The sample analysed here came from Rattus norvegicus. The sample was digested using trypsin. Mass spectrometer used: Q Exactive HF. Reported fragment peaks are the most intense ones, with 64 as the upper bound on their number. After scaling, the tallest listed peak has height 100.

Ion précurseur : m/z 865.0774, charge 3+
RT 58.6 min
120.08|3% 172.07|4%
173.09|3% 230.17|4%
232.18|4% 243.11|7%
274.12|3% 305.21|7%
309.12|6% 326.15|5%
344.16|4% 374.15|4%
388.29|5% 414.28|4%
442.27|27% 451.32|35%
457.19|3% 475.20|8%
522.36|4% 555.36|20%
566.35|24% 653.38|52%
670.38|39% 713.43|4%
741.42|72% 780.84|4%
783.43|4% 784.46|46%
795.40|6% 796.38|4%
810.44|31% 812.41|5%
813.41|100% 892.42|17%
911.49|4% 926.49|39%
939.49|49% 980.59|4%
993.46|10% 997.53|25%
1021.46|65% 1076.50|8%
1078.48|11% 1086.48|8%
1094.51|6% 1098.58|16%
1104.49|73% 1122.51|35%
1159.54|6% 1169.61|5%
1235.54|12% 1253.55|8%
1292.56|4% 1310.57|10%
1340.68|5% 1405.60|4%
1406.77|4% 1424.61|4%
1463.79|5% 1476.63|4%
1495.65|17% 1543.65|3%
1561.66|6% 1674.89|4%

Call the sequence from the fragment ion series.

The precursor has m/z 865.0774 and charge 3+, which gives a neutral mass of 2592.210 Da.

The y-ion series, read from the C-terminus, with a start of 19.018 (water plus a proton):
y1 451.32: +432.30 = K(+304.21)
y2 566.35: +115.03 = D
y3 653.38: +87.03 = S
y4 813.41: +160.03 = C(+57.02)
y5 926.49: +113.08 = L/I
y6 997.53: +71.04 = A
y7 1098.58: +101.05 = T
y8 1169.61: +71.03 = A
y10 1340.68: +171.07 = a gap that may be G + N (this step gives no order)
Beyond the last y ion, up to the whole peptide (MH+): 1252.54 = an unread stretch

b series, read from the N-terminus, starting from a proton (1.007):
b1 442.27: +441.26 = H with the terminal +304.21
b2 555.36: +113.09 = L/I
b3 670.38: +115.02 = D
b4 741.42: +71.04 = A
b5 892.42: +151.00 = C(+47.98)
b6 1021.46: +129.04 = E
b7 1122.51: +101.05 = T
b8 1253.55: +131.04 = M
b9 1310.57: +57.02 = G
b10 1424.61: +114.04 = N
b11 1495.65: +71.04 = A

(+304.21)-HLDAC(+47.98)ETMGNATAIC(+57.02)SDK(+304.21), calculated mass 2592.212 Da, is the peptide that was matched. The mass differences alone cannot distinguish L from I.

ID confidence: 90%
Marked peaks: {"172.07": "int. GN", "173.09": "int. AT", "243.11": "int. GNA", "274.12": "int. IC(+57.02)", "305.21": "cleaved tag", "344.16": "int. GNAT", "374.15": "int. MGNA", "414.28": "a1", "442.27": "b1", "451.32": "y1", "555.36": "b2", "566.35": "y2", "653.38": "y3", "670.38": "b3", "713.43": "a4", "741.42": "b4", "795.40": "y4-H2O", "796.38": "y4-NH3", "813.41": "y4", "892.42": "b5", "926.49": "y5", "993.46": "a6", "997.53": "y6", "1021.46": "b6", "1094.51": "a7", "1098.58": "y7", "1104.49": "b7-H2O", "1122.51": "b7", "1169.61": "y8", "1235.54": "b8-H2O", "1253.55": "b8", "1292.56": "b9-H2O", "1310.57": "b9", "1340.68": "y10", "1424.61": "b10", "1495.65": "b11"}